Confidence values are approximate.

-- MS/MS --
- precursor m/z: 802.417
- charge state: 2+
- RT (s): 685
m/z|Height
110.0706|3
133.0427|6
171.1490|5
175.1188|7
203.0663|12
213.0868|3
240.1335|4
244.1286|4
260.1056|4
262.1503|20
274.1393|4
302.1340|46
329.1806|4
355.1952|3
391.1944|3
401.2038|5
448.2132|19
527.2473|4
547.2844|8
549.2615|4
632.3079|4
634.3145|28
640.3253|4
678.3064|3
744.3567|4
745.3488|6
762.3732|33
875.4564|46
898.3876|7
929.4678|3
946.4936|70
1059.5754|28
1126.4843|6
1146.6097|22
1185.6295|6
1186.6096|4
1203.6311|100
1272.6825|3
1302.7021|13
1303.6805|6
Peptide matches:
1) SDVVGSLALQSVGESR | 0.99
PTMs: none | Elemental formula: C66H114N20O26 | Monoisotopic mass: 1602.8213 Da | Bond coverage: 14 of 15 | Observed mass: 1602.819 Da | Residues whose order the peaks leave open: S1-D2
Matched peaks:
175.1188: y1
262.1503: y2
391.1944: y3
448.2132: y4
547.2844: y5
634.3145: y6
762.3732: y7
875.4564: y8
946.4936: y9
1059.5754: y10
1146.6097: y11
1203.6311: y12
1302.7021: y13
203.0663: b2
302.1340: b3
401.2038: b4
744.3567: y7-H2O
745.3488: y7-NH3
929.4678: y9-NH3
1185.6295: y12-H2O
1186.6096: y12-NH3
527.2473: b6-H2O
640.3253: b7-H2O
274.1393: a3
244.1286: VGS internal
329.1806: LQS internal

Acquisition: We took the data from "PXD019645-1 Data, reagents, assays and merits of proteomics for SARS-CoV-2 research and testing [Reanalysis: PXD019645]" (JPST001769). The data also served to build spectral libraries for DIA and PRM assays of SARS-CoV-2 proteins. The digesting enzyme was trypsin. Measurements were performed with Orbitrap Fusion Lumos as the instrument.